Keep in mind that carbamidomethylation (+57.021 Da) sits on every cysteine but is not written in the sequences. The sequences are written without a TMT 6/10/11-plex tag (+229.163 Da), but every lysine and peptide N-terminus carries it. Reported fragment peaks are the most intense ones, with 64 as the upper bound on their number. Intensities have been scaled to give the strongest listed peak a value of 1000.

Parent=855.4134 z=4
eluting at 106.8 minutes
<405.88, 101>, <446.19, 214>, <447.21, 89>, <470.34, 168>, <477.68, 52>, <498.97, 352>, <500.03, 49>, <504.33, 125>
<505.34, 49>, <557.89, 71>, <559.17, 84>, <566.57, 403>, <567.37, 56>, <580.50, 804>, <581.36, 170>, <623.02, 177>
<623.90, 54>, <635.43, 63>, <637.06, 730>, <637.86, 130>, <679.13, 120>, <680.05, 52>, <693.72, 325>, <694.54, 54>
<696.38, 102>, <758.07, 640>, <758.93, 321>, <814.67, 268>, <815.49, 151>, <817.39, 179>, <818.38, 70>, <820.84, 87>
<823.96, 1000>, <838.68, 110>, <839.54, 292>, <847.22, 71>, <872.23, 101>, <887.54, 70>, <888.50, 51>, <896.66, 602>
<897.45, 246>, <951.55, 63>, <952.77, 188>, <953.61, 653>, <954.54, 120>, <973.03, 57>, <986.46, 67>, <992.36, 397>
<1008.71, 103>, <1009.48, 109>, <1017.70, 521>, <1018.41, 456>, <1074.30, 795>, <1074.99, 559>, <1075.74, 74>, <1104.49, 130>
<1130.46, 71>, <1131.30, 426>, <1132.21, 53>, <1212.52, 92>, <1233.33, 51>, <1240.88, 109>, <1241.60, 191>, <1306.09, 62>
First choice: TDLHNEGYILELDCCSSLDHPTDQK
Probability: 99%
Formula: C139[13C]8H230N36[15N]2O51S2; Intensity explained: 51%; Bond coverage: 16 of 24; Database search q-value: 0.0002; Source protein: Raftlin (RFTN1, Q14699); Organism: Homo sapiens; Observed mass: 3417.624 Da; Order taken from the database: T1-D2, C14-S16, S17-D19, P21-D23, Q24-K25
Interpreted peaks:
504.33	y2
817.39	y5
477.68	y6++
635.43	y9++
838.68	y12++
896.66	y13++
952.77	y14++
1017.70	y15++
1074.30	y16++
1130.46	y17++
1212.52	y18++
1240.88	y19++
446.19	b2
559.17	b3
696.38	b4
405.88	b5++
470.34	b6++
498.97	b7++
580.50	b8++
637.06	b9++
693.72	b10++
758.07	b11++
814.67	b12++
872.23	b13++
1233.33	b19++
887.54	y13-H2O++
679.13	y10++ or y15+++
447.21	b2 13C
505.34	y2 13C
818.38	y5 13C

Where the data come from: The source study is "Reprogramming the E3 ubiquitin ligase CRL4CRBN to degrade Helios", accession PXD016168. Sample from Homo sapiens. Experimental condition: run type: fraction series; strain: Jurkat; material: cells; health: T-cell acute lymphoblastic leukemia cell line; time: 4 hours; tmt channels: vehicle (DMSO) x3, ALV1 1 µM, ALV2 1 µM; fraction: 1. The digesting enzyme was trypsin. Data were collected with CID fragmentation on Orbitrap Fusion Lumos. The fragment scans are low resolution (about ±0.5 m/z).